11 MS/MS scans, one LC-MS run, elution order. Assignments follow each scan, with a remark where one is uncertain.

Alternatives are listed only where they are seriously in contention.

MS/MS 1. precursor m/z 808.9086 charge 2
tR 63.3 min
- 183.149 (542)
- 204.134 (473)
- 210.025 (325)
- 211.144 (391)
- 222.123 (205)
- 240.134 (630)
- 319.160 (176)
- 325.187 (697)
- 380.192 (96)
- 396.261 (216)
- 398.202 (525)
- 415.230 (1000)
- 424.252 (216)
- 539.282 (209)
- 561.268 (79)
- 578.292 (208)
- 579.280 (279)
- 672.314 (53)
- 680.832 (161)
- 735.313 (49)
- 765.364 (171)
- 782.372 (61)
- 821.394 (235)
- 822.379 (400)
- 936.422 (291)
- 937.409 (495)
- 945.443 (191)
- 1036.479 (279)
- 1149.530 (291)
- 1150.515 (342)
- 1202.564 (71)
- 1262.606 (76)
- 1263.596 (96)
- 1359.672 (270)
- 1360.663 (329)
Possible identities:
- EKPLNVN[Deamidated]GWYPNGK (85%)
Chemical formula: C74H109N19O22 | Precursor mass error: +2.0 ppm | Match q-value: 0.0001 | Protein match: Complement factor H-like (LOC106598656, A0ABM3EHC4) | Organism: Salmo salar | Measured neutral mass: 1615.803 Da
Peak identities: 415.230 is y_4, 325.187 is internal PLN, 240.134 is b_2-H2O, 183.149 is internal PL-CO, 398.202 is y_4-NH3, 204.134 is y_2, 211.144 is internal PL, 1360.663 is y_12 iso1, 936.422 is y_8, 1149.530 is y_10, 1359.672 is y_12, 821.394 is y_7, 424.252 is internal PLNV, 539.282 is internal PLNVN[Deamidated], 578.292 is y_5, 561.268 is y_5-NH3, 1262.606 is y_11

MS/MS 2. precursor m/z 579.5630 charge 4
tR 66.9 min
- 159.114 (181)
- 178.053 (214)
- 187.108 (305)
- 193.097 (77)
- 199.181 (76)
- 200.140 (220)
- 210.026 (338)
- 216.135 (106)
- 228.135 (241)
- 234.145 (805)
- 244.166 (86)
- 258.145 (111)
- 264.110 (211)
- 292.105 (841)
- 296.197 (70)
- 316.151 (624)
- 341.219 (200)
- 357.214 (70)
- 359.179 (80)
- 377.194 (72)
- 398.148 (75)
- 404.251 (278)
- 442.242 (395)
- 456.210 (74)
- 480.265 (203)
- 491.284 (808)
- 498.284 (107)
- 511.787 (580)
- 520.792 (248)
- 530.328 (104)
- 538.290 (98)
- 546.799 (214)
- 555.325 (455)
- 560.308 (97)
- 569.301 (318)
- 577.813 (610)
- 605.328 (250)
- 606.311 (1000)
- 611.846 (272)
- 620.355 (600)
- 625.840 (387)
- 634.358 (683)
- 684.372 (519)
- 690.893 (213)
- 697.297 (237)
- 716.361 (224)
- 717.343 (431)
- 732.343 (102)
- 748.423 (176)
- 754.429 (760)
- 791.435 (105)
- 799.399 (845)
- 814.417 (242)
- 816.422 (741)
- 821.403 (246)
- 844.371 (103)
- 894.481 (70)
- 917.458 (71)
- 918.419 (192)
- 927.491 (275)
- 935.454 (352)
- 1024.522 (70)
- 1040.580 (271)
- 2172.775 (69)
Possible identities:
- VRGELEDKINLLNSQN[Deamidated]SGISK (95%)
Chemical formula: C97H167N29O36 | Precursor mass error: +4.3 ppm | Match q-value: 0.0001 | Protein match: Leucine-rich repeat-containing protein DDB_G0290503 isoform X1 (LOC106569441, A0ABM3CUI0) | Organism: Salmo salar | Measured neutral mass: 2314.223 Da
Peak identities: 606.311 is y_6, 799.399 is b_7, 491.284 is y_5, 234.145 is y_2, 634.358 is b_11^2+, 577.813 is b_10^2+, 511.787 is b_9-H2O^2+, 684.372 is b_6, 555.325 is b_5, 717.343 is y_7-NH3, 442.242 is b_4, 625.840 is b_11-NH3^2+, 935.454 is y_9, 569.301 is b_10-NH3^2+, 404.251 is y_4, 927.491 is b_8, 1040.580 is b_9, 520.792 is b_9^2+, 821.403 is y_8, 228.135 is internal IN, 716.361 is y_7-H2O, 200.140 is internal IN-CO, 690.893 is b_12^2+, 341.219 is internal INL, 918.419 is y_9-NH3, 258.145 is internal SGI, 216.135 is y_2-H2O, 791.435 is b_14^2+, 359.179 is y_7-NH3^2+, 357.214 is internal DKI

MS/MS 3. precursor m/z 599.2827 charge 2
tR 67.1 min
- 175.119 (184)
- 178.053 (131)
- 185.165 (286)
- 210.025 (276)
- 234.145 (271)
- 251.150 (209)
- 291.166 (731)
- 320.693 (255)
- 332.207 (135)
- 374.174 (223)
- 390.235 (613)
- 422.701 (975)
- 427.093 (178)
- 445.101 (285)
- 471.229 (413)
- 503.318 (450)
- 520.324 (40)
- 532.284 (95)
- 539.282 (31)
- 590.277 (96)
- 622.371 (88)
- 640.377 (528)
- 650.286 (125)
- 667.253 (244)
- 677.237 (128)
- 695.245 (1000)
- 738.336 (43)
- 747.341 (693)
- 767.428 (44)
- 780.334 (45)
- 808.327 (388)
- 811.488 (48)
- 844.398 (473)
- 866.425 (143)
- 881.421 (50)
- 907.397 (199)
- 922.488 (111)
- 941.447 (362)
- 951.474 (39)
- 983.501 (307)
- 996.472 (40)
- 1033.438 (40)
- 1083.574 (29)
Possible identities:
- C[Pyro-carbamidomethyl]DEGLHLVGSK (70%)
Measured neutral mass: 1196.551 Da
Peak identities: 695.245 is b_6, 291.166 is y_3, 390.235 is y_4, 640.377 is y_6, 503.318 is y_5, 808.327 is b_7, 445.101 is b_4, 234.145 is y_2, 320.693 is y_6^2+, 667.253 is a_6, 251.150 is internal LH, 907.397 is b_8, 427.093 is b_4-H2O, 677.237 is b_6-H2O, 590.277 is parent-H2O^2+, 622.371 is y_6-H2O, 780.334 is a_7, 1033.438 is b_10-H2O

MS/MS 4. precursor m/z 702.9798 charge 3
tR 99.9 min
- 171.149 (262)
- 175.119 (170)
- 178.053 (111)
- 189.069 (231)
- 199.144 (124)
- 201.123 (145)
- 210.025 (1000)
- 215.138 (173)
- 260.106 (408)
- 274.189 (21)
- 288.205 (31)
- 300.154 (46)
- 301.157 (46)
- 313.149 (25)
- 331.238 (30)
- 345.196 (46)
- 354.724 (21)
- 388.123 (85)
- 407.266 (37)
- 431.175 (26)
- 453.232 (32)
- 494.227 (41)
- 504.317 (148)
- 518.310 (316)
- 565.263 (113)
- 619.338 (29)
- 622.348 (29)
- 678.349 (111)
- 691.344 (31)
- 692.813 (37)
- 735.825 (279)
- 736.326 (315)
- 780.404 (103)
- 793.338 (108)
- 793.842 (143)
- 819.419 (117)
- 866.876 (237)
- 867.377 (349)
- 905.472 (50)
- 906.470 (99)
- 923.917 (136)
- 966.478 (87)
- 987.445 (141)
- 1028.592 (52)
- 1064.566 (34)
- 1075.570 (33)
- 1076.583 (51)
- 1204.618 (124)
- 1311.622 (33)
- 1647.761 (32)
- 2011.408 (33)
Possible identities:
- MGALFDSGRDC[Carbamidomethyl]DFDIMVR picked at isotope +2 (99%)
Chemical formula: C88H137N25O29S3 | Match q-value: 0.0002 | Protein match: Galectin-3-binding protein A (LOC106613533, A0A1S3T456) | Organism: Salmo salar | Measured neutral mass: 2105.918 Da (M+2 peak)
Peak identities: 260.106 is b_3, 867.377 is y_14^2+ iso1, 518.310 is y_4, 736.326 is y_12^2+ iso1, 735.825 is y_12^2+, 866.876 is y_14^2+, 189.069 is b_2, 175.119 is y_1, 793.842 is y_13^2+ iso1, 987.445 is y_17^2+, 793.338 is y_13^2+, 780.404 is y_6, 274.189 is y_2

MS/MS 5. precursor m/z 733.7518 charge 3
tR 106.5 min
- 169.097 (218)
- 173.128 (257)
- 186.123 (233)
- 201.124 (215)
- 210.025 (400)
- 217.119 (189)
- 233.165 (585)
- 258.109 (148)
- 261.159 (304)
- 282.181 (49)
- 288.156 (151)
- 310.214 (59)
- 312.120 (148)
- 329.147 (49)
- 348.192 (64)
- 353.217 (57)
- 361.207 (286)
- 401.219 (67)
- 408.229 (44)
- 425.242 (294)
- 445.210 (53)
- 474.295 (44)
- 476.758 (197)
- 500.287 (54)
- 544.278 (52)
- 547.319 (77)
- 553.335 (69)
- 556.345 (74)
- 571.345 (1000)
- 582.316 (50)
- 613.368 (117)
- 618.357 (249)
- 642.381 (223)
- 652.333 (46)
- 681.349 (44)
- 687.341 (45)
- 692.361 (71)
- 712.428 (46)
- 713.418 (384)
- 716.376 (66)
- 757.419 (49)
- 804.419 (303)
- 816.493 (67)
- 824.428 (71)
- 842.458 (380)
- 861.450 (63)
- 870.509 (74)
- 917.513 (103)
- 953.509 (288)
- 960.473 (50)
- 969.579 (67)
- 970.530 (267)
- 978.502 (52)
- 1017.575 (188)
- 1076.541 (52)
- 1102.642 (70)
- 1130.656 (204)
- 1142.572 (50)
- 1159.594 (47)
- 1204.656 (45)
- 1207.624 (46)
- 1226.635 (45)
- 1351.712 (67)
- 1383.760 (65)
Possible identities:
- FLSAVK[Carbamidomethyl]IGSGLVQEAAPLVDK (70%)
Measured neutral mass: 2198.234 Da
Peak identities: 571.345 is y_5, 233.165 is a_2, 713.418 is y_7, 842.458 is y_8, 261.159 is b_2, 425.242 is internal PLVD, 361.207 is y_3, 970.530 is y_9, 173.128 is internal LS-CO, 642.381 is y_6, 169.097 is internal AP, 201.124 is internal LS, 1130.656 is b_11, 476.758 is y_9-H2O^2+, 1017.575 is b_10, 258.109 is internal QE, 917.513 is y_18-H2O^2+, 553.335 is y_5-H2O, 816.493 is b_7, 401.219 is b_4-H2O, 1383.760 is y_14, 348.192 is b_3, 310.214 is internal PLV, 353.217 is internal AAPL, 500.287 is b_5-H2O, 329.147 is internal QEA, 282.181 is internal APL, 474.295 is y_4

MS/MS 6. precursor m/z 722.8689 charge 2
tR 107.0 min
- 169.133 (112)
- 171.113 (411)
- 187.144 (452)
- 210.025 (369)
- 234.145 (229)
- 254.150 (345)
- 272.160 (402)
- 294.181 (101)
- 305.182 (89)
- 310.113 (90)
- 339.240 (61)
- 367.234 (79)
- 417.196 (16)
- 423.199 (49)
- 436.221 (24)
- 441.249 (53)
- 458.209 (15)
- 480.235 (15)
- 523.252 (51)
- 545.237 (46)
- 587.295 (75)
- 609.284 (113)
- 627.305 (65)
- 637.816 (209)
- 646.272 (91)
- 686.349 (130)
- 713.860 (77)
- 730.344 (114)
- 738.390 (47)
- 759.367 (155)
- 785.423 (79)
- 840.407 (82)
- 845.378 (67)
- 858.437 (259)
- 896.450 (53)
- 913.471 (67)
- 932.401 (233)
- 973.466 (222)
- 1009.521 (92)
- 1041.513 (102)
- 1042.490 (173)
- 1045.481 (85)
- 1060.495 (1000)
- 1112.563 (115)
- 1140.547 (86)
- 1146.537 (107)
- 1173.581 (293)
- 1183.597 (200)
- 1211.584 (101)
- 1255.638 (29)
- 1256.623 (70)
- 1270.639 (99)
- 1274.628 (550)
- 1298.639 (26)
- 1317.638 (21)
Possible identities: no reliable match
Measured neutral mass: 1443.723 Da

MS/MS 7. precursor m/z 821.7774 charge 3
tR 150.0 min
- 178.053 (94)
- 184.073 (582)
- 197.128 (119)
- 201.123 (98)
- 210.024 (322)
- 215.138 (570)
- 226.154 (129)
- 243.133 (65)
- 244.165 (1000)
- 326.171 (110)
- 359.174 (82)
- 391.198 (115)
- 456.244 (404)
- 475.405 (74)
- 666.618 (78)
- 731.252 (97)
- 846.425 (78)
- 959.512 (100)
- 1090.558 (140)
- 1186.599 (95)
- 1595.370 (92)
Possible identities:
- ELTTNMIIVDLKMLSGFVPDPK picked at isotope +2 (90%)
Chemical formula: C111H185N25O33S2 | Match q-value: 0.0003 | Protein match: Alpha-2-macroglobulin (LOC106580921, A0A1S3NRT6) | Organism: Salmo salar | Measured neutral mass: 2462.310 Da (M+2 peak)
Peak identities: 244.165 is y_2, 215.138 is a_2, 456.244 is y_4, 1090.558 is y_10, 226.154 is y_2-H2O, 197.128 is internal VP, 391.198 is internal SGFV, 326.171 is b_3-H2O, 959.512 is y_9, 201.123 is internal LS, 359.174 is internal NMI, 846.425 is y_8, 243.133 is b_2

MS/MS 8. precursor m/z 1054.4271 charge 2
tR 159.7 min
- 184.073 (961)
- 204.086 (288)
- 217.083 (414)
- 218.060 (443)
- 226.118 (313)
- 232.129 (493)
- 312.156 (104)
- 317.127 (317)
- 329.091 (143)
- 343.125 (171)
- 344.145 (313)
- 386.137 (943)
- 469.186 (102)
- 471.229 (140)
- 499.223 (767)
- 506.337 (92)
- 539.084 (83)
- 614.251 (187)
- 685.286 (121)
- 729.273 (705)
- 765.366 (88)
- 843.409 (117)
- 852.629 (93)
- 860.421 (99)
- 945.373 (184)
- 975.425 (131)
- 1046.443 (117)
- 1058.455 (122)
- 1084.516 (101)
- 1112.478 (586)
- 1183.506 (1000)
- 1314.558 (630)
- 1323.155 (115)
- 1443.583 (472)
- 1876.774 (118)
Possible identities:
- C[Pyro-carbamidomethyl]LEIDDFVHAMESEGC[Carbamidomethyl]VN (70%)
Measured neutral mass: 2106.840 Da
Peak identities: 1183.506 is b_10, 386.137 is b_3, 499.223 is b_4, 729.273 is b_6, 1314.558 is b_11, 1112.478 is b_9, 232.129 is y_2, 1443.583 is b_12, 218.060 is internal GC[Carbamidomethyl], 217.083 is internal ES, 317.127 is internal GC[Carbamidomethyl]V, 344.145 is internal IDD, 614.251 is b_5, 471.229 is a_4, 975.425 is b_8, 469.186 is internal HAME

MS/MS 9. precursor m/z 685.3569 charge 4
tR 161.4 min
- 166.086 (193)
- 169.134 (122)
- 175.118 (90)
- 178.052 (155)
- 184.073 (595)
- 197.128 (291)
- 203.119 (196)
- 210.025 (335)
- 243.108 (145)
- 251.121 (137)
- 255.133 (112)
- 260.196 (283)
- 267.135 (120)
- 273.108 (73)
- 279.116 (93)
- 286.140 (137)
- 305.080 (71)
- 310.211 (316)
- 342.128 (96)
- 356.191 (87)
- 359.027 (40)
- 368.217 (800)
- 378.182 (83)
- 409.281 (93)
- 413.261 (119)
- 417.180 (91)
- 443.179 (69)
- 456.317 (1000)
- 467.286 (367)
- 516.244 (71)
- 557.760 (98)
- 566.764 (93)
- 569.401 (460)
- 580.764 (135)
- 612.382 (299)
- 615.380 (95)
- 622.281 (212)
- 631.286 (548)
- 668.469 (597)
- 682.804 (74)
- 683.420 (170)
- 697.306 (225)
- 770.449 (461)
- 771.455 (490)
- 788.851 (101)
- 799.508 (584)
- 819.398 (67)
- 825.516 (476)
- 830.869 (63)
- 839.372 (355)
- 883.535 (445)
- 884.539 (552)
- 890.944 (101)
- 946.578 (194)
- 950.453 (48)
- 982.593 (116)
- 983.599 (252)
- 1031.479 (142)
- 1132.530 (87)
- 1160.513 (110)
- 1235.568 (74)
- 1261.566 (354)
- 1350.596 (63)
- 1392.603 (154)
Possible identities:
- TPEDIRDGFTEMLGDLFMVLPVIK picked at isotope +2 (99%)
Chemical formula: C124H198N28O37S2 | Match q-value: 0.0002 | Measured neutral mass: 2737.398 Da (M+2 peak)
Peak identities: 456.317 is y_4, 668.469 is y_6, 799.508 is y_7, 631.286 is b_11^2+, 569.401 is y_5, 839.372 is b_15^2+, 1261.566 is b_11, 310.211 is internal VLP, 260.196 is y_2, 622.281 is b_11-H2O^2+, 946.578 is y_8, 1392.603 is b_12, 1031.479 is b_9, 286.140 is internal LGD, 557.760 is b_10-H2O^2+, 342.128 is internal PED, 409.281 is internal VLPV, 566.764 is b_10^2+, 417.180 is internal MLGD, 1132.530 is b_10, 378.182 is internal FMV, 516.244 is b_9^2+, 443.179 is b_4

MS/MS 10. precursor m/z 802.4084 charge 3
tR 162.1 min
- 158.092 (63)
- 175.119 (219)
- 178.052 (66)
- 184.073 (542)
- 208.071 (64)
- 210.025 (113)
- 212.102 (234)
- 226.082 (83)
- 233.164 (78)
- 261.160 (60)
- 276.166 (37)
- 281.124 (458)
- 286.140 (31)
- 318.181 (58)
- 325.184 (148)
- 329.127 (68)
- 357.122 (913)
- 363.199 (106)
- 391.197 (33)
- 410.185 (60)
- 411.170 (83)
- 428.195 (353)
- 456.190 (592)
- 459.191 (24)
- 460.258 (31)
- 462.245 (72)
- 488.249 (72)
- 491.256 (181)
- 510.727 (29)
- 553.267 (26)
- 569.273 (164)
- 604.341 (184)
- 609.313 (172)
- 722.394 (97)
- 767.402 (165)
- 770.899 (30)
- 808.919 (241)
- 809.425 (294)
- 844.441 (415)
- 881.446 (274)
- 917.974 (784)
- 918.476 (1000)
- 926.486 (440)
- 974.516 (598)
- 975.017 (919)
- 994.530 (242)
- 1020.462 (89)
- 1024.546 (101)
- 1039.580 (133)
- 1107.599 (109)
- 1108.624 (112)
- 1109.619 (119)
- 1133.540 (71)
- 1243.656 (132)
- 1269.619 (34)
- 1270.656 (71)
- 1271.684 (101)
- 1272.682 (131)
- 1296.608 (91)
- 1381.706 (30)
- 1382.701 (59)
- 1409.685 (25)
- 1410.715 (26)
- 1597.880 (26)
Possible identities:
- DGITTSMASPSIGFLGFLFTWR picked at isotope +1 (90%)
Chemical formula: C112H166N26O31S | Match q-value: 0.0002 | Protein match: Apolipoprotein B-100 (apoba, A0A1S3SQ44) | Organism: Salmo salar | Measured neutral mass: 2404.203 Da (M+1 peak)
Peak identities: 926.486 is y_7, 175.119 is y_1, 609.313 is y_4, 1039.580 is y_8, 1243.656 is y_10, 722.394 is y_5, 462.245 is y_3, 158.092 is y_1-NH3, 286.140 is b_3

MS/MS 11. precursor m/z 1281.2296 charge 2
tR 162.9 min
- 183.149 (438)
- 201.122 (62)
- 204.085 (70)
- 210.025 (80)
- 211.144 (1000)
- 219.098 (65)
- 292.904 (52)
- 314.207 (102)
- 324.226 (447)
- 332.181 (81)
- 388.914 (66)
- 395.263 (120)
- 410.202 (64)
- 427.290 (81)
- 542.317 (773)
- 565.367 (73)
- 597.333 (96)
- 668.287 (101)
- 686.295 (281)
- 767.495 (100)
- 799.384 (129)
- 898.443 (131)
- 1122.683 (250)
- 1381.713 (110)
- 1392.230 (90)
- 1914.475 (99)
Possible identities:
- SLILVGLAQNLPDSTLGDLVPLIAE (90%)
Chemical formula: C116H197N27O37 | Precursor mass error: +3.2 ppm | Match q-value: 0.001 | Measured neutral mass: 2560.445 Da
Peak identities: 542.317 is y_5, 324.226 is internal PLI, 1122.683 is b_11, 395.263 is internal PLIA, 314.207 is b_3, 767.495 is b_8, 332.181 is y_3, 427.290 is b_4, 565.367 is b_6-H2O, 219.098 is y_2, 201.122 is b_2

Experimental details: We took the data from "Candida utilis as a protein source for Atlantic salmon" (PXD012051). The analysed material came from Salmo salar. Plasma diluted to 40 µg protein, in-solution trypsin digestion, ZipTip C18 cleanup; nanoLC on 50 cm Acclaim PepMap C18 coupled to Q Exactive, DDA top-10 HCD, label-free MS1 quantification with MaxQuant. Sample details: material: blood plasma. The protease used was trypsin. Data were collected on Q Exactive.